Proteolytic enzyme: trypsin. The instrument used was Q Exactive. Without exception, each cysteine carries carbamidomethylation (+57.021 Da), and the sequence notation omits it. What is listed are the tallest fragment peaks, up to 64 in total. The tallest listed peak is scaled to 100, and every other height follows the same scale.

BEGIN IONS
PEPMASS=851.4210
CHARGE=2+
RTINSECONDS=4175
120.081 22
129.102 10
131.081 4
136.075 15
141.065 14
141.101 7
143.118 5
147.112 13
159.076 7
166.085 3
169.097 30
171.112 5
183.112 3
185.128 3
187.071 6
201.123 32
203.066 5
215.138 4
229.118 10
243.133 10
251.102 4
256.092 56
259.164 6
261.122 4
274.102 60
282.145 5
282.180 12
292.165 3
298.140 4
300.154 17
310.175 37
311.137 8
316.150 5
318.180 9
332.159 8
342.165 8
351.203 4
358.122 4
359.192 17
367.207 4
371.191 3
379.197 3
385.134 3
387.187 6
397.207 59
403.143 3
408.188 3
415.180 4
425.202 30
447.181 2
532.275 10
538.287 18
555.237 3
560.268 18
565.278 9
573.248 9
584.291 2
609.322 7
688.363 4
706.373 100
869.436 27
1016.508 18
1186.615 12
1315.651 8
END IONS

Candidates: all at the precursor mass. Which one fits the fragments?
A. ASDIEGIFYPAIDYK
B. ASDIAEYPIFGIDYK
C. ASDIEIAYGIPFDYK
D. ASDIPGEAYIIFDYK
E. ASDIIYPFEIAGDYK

Choice A (ASDIEGIFYPAIDYK).

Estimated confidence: 99%
Identified fragments:
  120.08 immonium F
  129.10 y1-H2O
  131.08 a2
  136.08 immonium Y
  141.07 b2-H2O
  141.10 internal-PA-CO
  143.12 internal-GI-CO
  147.11 y1
  159.08 b2
  169.10 internal-PA
  171.11 internal-GI
  185.13 internal-AI
  187.07 internal-EG
  201.12 internal-DI-CO
  203.07 internal-SD
  215.14 internal-IE-CO
  229.12 internal-DI
  243.13 internal-IE
  256.09 b3-H2O
  261.12 internal-YP
  274.10 b3
  282.15 internal-IEG-H2O
  282.18 internal-PAI
  292.17 y2-H2O
  298.14 internal-SDI-H2O
  300.15 internal-IEG
  310.18 y2
  311.14 internal-FY
  316.15 internal-SDI
  318.18 internal-GIF
  332.16 internal-YPA
  359.19 a4
  387.19 b4
  397.21 internal-PAID
  408.19 internal-FYP
  415.18 internal-DIEG
  425.20 y3
  538.29 y4
  555.24 b6-H2O
  560.27 internal-PAIDY
  573.25 b6
  609.32 y5
  688.36 y6-H2O
  706.37 y6
  869.44 y7
  1016.51 y8
  1186.62 y10
  1315.65 y11